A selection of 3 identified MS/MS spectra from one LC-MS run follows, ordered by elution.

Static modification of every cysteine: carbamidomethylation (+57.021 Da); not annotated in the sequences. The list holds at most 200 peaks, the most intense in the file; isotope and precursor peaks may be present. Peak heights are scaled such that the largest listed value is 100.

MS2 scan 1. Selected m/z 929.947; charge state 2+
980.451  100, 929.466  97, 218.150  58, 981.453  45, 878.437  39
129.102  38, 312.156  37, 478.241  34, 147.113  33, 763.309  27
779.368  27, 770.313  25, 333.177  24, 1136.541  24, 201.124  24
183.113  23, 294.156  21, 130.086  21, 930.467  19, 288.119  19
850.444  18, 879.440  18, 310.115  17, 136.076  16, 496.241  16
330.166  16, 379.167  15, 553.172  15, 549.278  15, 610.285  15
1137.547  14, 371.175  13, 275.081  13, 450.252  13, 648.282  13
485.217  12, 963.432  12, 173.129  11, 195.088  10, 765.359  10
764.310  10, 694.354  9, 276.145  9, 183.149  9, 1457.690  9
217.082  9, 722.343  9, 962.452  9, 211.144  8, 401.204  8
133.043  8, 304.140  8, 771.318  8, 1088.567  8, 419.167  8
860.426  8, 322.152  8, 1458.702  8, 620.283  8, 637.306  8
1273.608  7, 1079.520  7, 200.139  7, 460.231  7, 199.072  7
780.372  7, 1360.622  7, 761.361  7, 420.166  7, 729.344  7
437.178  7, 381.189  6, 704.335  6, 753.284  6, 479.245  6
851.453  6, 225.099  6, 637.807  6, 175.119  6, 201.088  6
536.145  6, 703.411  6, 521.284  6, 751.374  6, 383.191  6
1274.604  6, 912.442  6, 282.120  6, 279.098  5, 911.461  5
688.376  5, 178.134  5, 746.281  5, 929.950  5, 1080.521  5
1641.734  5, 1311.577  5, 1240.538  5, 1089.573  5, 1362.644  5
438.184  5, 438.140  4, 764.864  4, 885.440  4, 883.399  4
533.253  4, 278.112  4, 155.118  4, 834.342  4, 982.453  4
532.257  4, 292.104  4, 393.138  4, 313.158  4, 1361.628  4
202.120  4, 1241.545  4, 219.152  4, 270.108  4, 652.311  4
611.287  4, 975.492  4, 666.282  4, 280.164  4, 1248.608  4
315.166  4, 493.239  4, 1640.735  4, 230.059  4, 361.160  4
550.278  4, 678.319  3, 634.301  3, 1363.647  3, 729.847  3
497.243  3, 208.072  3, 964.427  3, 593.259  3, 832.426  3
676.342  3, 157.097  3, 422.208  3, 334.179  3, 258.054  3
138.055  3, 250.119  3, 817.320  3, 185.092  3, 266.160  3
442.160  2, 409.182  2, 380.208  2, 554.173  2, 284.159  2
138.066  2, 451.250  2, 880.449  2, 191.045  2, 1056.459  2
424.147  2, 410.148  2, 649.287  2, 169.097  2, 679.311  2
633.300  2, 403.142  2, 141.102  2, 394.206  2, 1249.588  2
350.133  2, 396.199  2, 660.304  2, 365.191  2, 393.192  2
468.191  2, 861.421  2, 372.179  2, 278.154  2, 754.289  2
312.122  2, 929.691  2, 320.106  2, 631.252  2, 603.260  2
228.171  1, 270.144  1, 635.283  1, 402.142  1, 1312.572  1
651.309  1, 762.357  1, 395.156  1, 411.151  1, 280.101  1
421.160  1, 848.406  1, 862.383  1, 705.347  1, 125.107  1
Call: LSEAPSHGVPICNYDAK selected as M+1
ID confidence: firm
Runners-up: nothing close
Explained intensity: 73%; Backbone bonds with an ion: 15 of 16; Residues whose order the peaks leave open: L1-S2
Explained peaks: y(1) +K = 147.113; y(2) +A = 218.150; y(3) +D = 333.177; y(4) +Y = 496.241; y(5) +N = 610.285; y(6) +C = 770.313; y(7) +I = 883.399; y(8) +P = 980.451; y(9) +V = 1079.520; y(10) +G = 1136.541; y(11) +H = 1273.608; y(11)²⁺ = 637.306; y(12) +S = 1360.622; y(13) +P = 1457.690; y(13)²⁺ = 729.344; y(14)²⁺ +A = 764.864; b(2) +LS = 201.124; b(3) +E = 330.166; b(4) +A = 401.204; b(7) +PSH = 722.343; b(8) +G = 779.368; b(9) +V = 878.437; b(10) +P = 975.492; b(11) +I = 1088.567; b(12) +C = 1248.608; b(13) +N = 1362.644; b(15) +YD = 1640.735; y(1)-H2O = 129.102; y(1)-NH3 = 130.086; y(2)-H2O = 200.139; y(3)-H2O = 315.166; y(5)-NH3 = 593.259; y(6)-NH3 = 753.284; y(8)-NH3 = 963.432; b(2)-H2O = 183.113; b(3)-H2O = 312.156; b(4)-H2O = 383.191; b(7)-H2O = 704.335; b(8)-H2O = 761.361; b(9)-H2O = 860.426; a(2) = 173.129; a(7) = 694.354; a(8) = 751.374; a(9) = 850.444; int. AP-CO = 141.102; int. GV = 157.097; int. AP = 169.097; int. PI-CO = 183.149; int. PS = 185.092; int. HG = 195.088; int. SE-H2O = 199.072; int. EA = 201.088; int. PI = 211.144; int. SE = 217.082; int. SH = 225.099; int. NY-CO = 250.119; int. SEA-H2O = 270.108; int. CN = 275.081; int. NY = 278.112; int. YD = 279.098; int. SHG = 282.120; int. SEA = 288.119; int. HGV = 294.156; int. PSH-H2O = 304.140; int. PSH = 322.152; int. YDA = 350.133; int. PIC = 371.175; int. SHGV = 381.189; int. NYD = 393.138; int. APSH = 393.192; int. PSHGV = 478.241; int. PICN = 485.217; int. CNYD = 553.172; int. PICNY = 648.282; int. PICNYD = 763.309; immonium C(cam) = 133.043; immonium Y = 136.076; y(2) iso1 = 219.152; int. YD iso1 = 280.101; b(3)-H2O iso1 = 313.158; y(3) iso1 = 334.179; int. PIC iso1 = 372.179; int. PSHGV iso1 = 479.245; y(4) iso1 = 497.243; int. CNYD iso1 = 554.173; y(5) iso1 = 611.287; y(11)²⁺ iso1 = 637.807; int. PICNY iso1 = 649.287; y(13)²⁺ iso1 = 729.847; y(6)-NH3 iso1 = 754.289; int. PICNYD iso1 = 764.310; y(14)²⁺ iso1 = 765.359; y(6) iso1 = 771.318; b(8) iso1 = 780.372; a(9) iso1 = 851.453; b(9) iso1 = 879.440; b(9) iso2 = 880.449; y(8)-NH3 iso1 = 964.427; y(8) iso1 = 981.453; y(8) iso2 = 982.453; y(9) iso1 = 1080.521; b(11) iso1 = 1089.573; y(10) iso1 = 1137.547; y(11) iso1 = 1274.604; y(12) iso1 = 1361.628; b(13) iso1 = 1363.647; y(13) iso1 = 1458.702; b(15) iso1 = 1641.734

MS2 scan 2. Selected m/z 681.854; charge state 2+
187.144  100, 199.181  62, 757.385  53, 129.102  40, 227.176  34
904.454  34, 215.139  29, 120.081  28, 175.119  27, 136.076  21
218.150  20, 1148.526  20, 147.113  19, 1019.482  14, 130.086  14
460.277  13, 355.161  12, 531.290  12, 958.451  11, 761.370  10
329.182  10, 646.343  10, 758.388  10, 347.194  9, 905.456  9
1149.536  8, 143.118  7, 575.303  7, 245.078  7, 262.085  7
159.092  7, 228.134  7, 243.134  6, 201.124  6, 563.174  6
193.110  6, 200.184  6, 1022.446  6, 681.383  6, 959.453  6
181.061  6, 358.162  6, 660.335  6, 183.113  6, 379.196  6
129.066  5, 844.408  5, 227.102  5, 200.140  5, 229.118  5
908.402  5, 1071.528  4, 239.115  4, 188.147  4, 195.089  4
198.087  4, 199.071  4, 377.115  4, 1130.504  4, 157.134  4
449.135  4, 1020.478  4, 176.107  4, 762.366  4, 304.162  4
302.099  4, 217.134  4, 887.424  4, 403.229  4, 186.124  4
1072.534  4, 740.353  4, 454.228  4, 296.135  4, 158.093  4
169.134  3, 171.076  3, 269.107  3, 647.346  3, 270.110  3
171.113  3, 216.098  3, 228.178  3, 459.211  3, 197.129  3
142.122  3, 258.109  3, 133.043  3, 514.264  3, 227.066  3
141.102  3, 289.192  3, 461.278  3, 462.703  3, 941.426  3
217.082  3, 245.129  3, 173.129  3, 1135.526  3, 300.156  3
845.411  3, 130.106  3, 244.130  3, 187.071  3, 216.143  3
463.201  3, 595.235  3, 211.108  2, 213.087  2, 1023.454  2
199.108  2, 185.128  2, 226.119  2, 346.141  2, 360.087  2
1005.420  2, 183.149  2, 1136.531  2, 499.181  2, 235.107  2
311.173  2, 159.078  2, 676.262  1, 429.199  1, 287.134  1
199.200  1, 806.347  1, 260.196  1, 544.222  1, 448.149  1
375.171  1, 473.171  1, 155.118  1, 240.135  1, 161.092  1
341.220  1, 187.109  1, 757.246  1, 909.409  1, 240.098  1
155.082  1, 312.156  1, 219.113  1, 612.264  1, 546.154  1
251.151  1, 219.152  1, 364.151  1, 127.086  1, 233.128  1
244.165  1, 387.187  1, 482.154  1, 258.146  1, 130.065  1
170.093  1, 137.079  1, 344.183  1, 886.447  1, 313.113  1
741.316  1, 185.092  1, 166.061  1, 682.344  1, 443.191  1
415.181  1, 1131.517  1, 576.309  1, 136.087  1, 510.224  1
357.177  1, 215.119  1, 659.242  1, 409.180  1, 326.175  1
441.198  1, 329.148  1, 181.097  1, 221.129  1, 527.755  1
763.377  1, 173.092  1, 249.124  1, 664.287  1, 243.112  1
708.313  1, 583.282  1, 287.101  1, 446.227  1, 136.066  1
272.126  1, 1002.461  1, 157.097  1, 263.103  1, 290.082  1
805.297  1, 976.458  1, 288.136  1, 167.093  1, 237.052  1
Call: LLINM[Oxidation]DADIEAK selected as M+1
ID confidence: firm
Runners-up: nothing close
Explained intensity: 33%; Backbone bonds with an ion: 10 of 11; Residues whose order the peaks leave open: none
Explained peaks: y(1) +K = 147.113; y(2) +A = 218.150; y(3) +E = 347.194; y(4) +I = 460.277; y(5) +D = 575.303; y(6) +A = 646.343; y(7) +D = 761.370; y(8) +M[Oxidation] = 908.402; y(9) +N = 1022.446; y(10) +I = 1135.526; b(2) +LL = 227.176; y(1)-H2O = 129.102; y(1)-NH3 = 130.086; y(2)-H2O = 200.140; y(2)-NH3 = 201.124; y(3)-H2O = 329.182; y(8)-CH4SO = 844.408; y(9)-CH4SO = 958.451; y(9)-NH3 = 1005.420; y(10)-CH4SO = 1071.528; a(2) = 199.181; int. ADI = 300.156; int. DAD = 302.099; int. LIN = 341.220; int. DIE = 358.162; int. INM[Oxidation] = 375.171; int. NM[Oxidation]D = 377.115; int. DADI = 415.181; int. ADIE = 429.199; int. NM[Oxidation]DA = 448.149; int. M[Oxidation]DAD = 449.135; y(1)-H2O iso1 = 130.106; a(2) iso1 = 200.184; y(2) iso1 = 219.152; b(2) iso1 = 228.178; y(4) iso1 = 461.278; y(5) iso1 = 576.309; y(6) iso1 = 647.346; y(7) iso1 = 762.366; y(8)-CH4SO iso1 = 845.411; y(8) iso1 = 909.409; y(9)-CH4SO iso1 = 959.453; y(9) iso1 = 1023.454; y(10)-CH4SO iso1 = 1072.534; y(10) iso1 = 1136.531

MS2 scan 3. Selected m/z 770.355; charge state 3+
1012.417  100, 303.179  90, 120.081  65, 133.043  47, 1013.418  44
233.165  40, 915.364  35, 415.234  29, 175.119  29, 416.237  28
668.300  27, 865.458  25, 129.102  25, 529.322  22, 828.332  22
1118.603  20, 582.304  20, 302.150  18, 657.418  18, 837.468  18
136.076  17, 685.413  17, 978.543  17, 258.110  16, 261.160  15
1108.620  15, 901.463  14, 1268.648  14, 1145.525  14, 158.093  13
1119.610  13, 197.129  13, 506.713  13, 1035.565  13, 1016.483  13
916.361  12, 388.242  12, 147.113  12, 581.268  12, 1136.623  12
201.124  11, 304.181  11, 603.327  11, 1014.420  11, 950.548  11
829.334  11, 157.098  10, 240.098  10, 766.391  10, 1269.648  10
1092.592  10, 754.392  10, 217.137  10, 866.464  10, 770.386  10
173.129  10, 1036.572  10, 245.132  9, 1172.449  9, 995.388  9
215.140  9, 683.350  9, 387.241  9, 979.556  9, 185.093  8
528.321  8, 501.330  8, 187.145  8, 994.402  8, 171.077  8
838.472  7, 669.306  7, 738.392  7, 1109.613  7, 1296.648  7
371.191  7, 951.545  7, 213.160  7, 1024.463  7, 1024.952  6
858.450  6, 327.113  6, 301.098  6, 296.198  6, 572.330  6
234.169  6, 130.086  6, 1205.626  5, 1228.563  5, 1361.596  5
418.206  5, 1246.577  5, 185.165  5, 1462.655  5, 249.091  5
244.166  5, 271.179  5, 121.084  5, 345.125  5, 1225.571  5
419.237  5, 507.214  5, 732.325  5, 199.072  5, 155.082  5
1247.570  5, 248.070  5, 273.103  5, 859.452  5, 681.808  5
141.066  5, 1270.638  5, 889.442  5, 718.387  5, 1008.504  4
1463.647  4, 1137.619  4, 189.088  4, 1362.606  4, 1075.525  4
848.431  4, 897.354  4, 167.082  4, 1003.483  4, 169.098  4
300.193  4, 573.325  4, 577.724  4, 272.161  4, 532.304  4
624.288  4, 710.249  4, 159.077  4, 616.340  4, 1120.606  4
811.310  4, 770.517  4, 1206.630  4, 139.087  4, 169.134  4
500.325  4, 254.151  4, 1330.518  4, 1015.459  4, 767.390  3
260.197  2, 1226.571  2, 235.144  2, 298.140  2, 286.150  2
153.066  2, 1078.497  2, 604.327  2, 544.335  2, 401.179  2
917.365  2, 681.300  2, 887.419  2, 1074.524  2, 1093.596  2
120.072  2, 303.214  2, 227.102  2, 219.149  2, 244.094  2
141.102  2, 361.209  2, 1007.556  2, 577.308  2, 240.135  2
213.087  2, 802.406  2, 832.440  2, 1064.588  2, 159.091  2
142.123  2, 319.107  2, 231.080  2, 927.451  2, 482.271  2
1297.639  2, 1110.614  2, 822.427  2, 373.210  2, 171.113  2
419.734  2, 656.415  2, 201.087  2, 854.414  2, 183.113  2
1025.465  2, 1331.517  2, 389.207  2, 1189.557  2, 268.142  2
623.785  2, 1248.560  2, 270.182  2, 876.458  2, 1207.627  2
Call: FLADRYVLGTCPSCSYDGAR selected as M+1
ID confidence: firm
Runners-up: nothing close
Explained intensity: 59%; Backbone bonds with an ion: 15 of 19; Residues whose order the peaks leave open: F1-L2, A3-R5, G18-A19
Explained peaks: y(1) +R = 175.119; y(3) +GA = 303.179; y(4) +D = 418.206; y(5) +Y = 581.268; y(6) +S = 668.300; y(7) +C = 828.332; y(8) +S = 915.364; y(9) +P = 1012.417; y(9)²⁺ = 506.713; y(10) +C = 1172.449; y(12) +GT = 1330.518; y(18)²⁺ = 1024.463; b(2) +FL = 261.160; b(5) +ADR = 603.327; b(6) +Y = 766.391; b(7) +V = 865.458; b(8) +L = 978.543; b(9) +G = 1035.565; b(10) +T = 1136.623; b(11) +C = 1296.648; y(1)-NH3 = 158.093; y(3)-NH3 = 286.150; y(4)-NH3 = 401.179; y(7)-NH3 = 811.310; y(8)-H2O = 897.354; y(9)-H2O = 994.402; y(9)-NH3 = 995.388; y(10)-H2O²⁺ = 577.724; b(7)-NH3 = 848.431; b(10)-H2O = 1118.603; a(2) = 233.165; a(6) = 738.392; a(7) = 837.468; a(8) = 950.548; a(10) = 1108.620; a(11) = 1268.648; int. GT-H2O = 141.066; int. PS-CO = 157.098; int. GT = 159.077; int. PS-H2O = 167.082; int. LG = 171.113; int. PS = 185.093; int. VL-CO = 185.165; int. VL = 213.160; int. DGA = 244.094; int. SC = 248.070; int. LGT-H2O = 254.151; int. VLG = 270.182; int. LGT = 272.161; int. GTC-H2O = 301.098; int. GTC = 319.107; int. CPS-H2O = 327.113; int. CPS = 345.125; int. PSCSYD = 710.249; immonium F = 120.081; immonium C(cam) = 133.043; immonium Y = 136.076; immonium F iso1 = 121.084; a(2) iso1 = 234.169; y(3) iso1 = 304.181; y(9)²⁺ iso1 = 507.214; b(5) iso1 = 604.327; y(6) iso1 = 669.306; b(6) iso1 = 767.390; y(7) iso1 = 829.334; a(7) iso1 = 838.472; b(7) iso1 = 866.464; y(8) iso1 = 916.361; y(8) iso2 = 917.365; a(8) iso1 = 951.545; y(9) iso1 = 1013.418; y(9) iso2 = 1014.420; b(9) iso1 = 1036.572; a(10) iso1 = 1109.613; a(10) iso2 = 1110.614; b(10)-H2O iso1 = 1119.610; b(10)-H2O iso2 = 1120.606; b(10) iso1 = 1137.619; a(11) iso1 = 1269.648; y(12) iso1 = 1331.517

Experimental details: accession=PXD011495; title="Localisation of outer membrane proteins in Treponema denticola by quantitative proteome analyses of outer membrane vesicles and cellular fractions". The sample under study is from Treponema denticola ATCC 35405. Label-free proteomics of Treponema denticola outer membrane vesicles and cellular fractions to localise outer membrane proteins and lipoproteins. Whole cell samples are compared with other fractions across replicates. Experimental condition: strain: ATCC 35405. Digestion: trypsin. Fragmentation by HCD; spectra measured on Q Exactive.